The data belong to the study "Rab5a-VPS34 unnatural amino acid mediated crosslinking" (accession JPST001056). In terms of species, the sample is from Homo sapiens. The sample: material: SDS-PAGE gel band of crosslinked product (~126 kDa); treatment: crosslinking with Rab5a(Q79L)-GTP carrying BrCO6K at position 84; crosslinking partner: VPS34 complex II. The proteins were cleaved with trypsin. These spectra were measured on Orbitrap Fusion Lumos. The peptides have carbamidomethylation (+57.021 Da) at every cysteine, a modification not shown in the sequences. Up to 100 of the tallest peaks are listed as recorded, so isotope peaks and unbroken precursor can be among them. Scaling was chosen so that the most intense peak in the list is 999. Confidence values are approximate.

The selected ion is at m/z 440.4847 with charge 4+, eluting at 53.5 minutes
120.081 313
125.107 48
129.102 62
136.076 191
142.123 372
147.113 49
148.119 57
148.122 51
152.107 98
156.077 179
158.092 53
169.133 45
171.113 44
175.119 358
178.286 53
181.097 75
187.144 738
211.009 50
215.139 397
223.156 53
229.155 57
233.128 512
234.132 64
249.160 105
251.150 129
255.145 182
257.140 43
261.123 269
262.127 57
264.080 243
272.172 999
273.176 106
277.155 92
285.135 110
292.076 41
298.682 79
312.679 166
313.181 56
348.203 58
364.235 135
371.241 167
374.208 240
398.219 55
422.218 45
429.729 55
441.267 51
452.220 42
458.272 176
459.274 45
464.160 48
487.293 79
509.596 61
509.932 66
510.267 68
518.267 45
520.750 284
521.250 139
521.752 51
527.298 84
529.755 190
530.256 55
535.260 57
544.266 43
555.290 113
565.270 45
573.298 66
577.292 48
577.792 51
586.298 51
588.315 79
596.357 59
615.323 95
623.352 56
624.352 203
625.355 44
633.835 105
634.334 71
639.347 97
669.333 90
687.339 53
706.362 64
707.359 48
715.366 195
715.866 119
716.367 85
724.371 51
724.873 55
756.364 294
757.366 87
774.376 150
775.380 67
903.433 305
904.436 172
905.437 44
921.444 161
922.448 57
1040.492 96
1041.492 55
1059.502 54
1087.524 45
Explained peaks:
* 175.119 = y1 +R
* 272.172 = y2 +P
* 371.241 = y3 +V
* 458.272 = y4 +S
* 573.298 = y5 +D
* 687.339 = y6 +N
* 774.376 = y7 +S
* 921.444 = y8 +F
* 529.755 = y9^2 +H
* 586.298 = y10^2 +L
* 724.371 = y12^2 +YL
* 215.139 = b2 +IT
* 158.092 = y1-NH3
* 255.145 = y2-NH3
* 555.290 = y5-H2O
* 669.333 = y6-H2O
* 756.364 = y7-H2O
* 903.433 = y8-H2O
* 452.220 = y8-H2O^2
* 1040.492 = y9-H2O
* 520.750 = y9-H2O^2
* 577.292 = y10-H2O^2
* 633.835 = y11-H2O^2
* 715.366 = y12-H2O^2
* 187.144 = a2
* 223.156 = int. LH-CO
* 233.128 = int. PY-CO
* 249.160 = int. YL-CO
* 251.150 = int. LH
* 257.140 = int. HF-CO
* 261.123 = int. PY
* 277.155 = int. YL
* 285.135 = int. HF
* 364.235 = int. LLH
* 374.208 = int. PYL
* 398.219 = int. LHF
* 487.293 = int. PYLL
* 527.298 = int. YLLH
* 624.352 = int. PYLLH
* 120.081 = F immonium
* 136.076 = Y immonium
* 234.132 = int. PY-CO isotope
* 262.127 = int. PY isotope
* 273.176 = y2 isotope
* 459.274 = y4 isotope
* 521.250 = y9-H2O^2 isotope
* 521.752 = y9-H2O^2 2nd isotope
* 530.256 = y9^2 isotope
* 577.792 = y10-H2O^2 isotope
* 625.355 = int. PYLLH isotope
* 634.334 = y11-H2O^2 isotope
* 715.866 = y12-H2O^2 isotope
* 716.367 = y12-H2O^2 2nd isotope
* 724.873 = y12^2 isotope
* 757.366 = y7-H2O isotope
* 775.380 = y7 isotope
* 904.436 = y8-H2O isotope
* 905.437 = y8-H2O 2nd isotope
* 922.448 = y8 isotope
* 1041.492 = y9-H2O isotope
Match: ITPYLLHFSNDSVPR - 99%
Molecular formula: C81H123N21O23 | Precursor error: -0.2 ppm | Share of listed intensity explained: 75% | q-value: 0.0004 | Source protein: Phosphoinositide 3-kinase regulatory subunit 4 (PIK3R4, Q99570) | Taxon: Homo sapiens | Precursor neutral mass: 1757.910 Da